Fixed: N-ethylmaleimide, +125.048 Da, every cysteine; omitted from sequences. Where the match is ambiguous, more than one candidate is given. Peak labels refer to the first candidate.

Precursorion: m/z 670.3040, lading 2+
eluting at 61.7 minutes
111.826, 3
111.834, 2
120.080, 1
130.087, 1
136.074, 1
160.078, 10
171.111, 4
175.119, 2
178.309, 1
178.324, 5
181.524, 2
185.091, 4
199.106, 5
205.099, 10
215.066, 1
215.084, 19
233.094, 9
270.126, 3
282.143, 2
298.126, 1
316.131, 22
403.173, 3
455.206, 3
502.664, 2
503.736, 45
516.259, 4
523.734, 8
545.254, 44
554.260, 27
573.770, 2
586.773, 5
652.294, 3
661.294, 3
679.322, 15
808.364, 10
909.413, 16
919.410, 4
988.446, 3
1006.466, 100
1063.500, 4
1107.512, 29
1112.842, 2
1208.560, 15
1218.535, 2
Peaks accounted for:
175.12,y1
403.17,y2
516.26,y3
679.32,y4
808.36,y5
909.41,y6
455.21,y6^2
1006.47,y7
503.74,y7^2
1107.51,y8
554.26,y8^2
1208.56,y9
233.09,b2
988.45,y7-18
545.25,y8-18^2
215.08,b2-18
316.13,b3-18
205.10,a2
171.11,TP-28 internal
199.11,TP internal
136.07,Imm-Y
What it could be:
1) MTTPTEYLCR (very strong, 99%)
Modifications: only the fixed ones
Chemical formula: C57H90N14O19S2
Matched intensity: 84%
Cleavages seen: 9 of 9
Residues the ladder does not order: none

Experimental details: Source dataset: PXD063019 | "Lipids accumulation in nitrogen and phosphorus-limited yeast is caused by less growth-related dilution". Species listed for the study: Yarrowia lipolytica and Rhodotorula toruloides. Conditions of this sample: strain: IFO0880; material: cells; method: label-free data-dependent acquisition, Orbitrap Fusion Lumos. The digesting enzyme was trypsin. Spectra were acquired by HCD fragmentation.